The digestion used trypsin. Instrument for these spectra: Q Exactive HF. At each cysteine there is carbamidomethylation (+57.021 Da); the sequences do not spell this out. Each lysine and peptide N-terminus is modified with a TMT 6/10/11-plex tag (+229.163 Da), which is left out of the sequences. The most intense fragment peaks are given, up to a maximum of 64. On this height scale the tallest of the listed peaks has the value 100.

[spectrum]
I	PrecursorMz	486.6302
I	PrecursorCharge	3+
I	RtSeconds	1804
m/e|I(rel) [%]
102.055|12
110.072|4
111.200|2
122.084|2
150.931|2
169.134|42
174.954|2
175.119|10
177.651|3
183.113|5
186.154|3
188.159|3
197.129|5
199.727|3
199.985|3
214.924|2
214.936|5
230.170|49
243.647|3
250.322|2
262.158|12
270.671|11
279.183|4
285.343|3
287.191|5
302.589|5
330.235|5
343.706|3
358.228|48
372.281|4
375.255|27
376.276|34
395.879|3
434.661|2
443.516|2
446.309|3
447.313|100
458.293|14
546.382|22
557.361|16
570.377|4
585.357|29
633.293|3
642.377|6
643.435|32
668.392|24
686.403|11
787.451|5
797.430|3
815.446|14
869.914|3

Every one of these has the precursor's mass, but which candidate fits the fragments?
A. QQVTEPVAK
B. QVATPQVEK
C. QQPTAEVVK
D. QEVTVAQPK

A

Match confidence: almost certain, 99%
Fragment annotation: 102.055 -> imm E | 169.134 -> internal PV-CO | 197.129 -> internal PV | 230.170 -> tag ion | 330.235 -> a1 | 358.228 -> b1 | 376.276 -> y1 | 447.313 -> y2 | 458.293 -> a2 | 546.382 -> y3 | 557.361 -> a3 | 585.357 -> b3 | 643.435 -> y4 | 668.392 -> b4-H2O | 686.403 -> b4 | 787.451 -> a5 | 797.430 -> b5-H2O | 815.446 -> b5